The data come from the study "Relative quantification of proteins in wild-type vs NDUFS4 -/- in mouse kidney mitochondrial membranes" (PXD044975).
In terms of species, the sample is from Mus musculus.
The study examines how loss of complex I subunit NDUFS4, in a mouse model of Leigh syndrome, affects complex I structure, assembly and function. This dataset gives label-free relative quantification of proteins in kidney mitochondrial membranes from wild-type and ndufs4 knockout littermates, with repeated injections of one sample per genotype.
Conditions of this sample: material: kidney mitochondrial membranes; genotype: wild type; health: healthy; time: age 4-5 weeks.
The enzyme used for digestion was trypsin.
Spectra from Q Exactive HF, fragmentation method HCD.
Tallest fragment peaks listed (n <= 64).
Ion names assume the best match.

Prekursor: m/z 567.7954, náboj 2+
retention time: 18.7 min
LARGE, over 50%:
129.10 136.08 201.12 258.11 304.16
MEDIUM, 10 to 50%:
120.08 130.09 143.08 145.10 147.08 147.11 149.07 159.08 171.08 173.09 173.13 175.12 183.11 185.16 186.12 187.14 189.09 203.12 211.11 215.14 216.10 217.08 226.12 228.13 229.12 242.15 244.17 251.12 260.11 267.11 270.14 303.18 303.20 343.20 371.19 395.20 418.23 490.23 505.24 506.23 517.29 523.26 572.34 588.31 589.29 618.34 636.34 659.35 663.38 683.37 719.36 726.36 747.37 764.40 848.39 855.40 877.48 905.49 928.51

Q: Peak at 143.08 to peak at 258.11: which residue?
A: The gap is 115.03, which matches aspartate (D), residue mass 115.03.

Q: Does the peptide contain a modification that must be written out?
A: Yes, list oxidation on M8.

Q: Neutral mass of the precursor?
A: Result 1133.576 Da; calc: (m/z − 1.00728) × 2.

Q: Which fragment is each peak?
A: y1 147.11, y3 395.20, y4 523.26, y5 636.34, y6 764.40, y7 877.48, b2 143.08, b3 258.11, b4 371.19, y1-H2O 129.10, y1-NH3 130.09, y4-H2O 505.24, y4-NH3 506.23, y5-CH4SO 572.34, y6-NH3 747.37, y8-CH4SO 928.51, a4 343.20

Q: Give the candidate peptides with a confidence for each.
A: AADLQIQM[Oxidation]TK
Confidence in the match: 0.99
Other possibilities: none close

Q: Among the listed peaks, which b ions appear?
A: b2, b3 and b4.

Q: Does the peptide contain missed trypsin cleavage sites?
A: No, none.

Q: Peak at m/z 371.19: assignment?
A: Assignment for m/z 371.19: b4, i.e. the first 4 residues (AADL), charge 1+.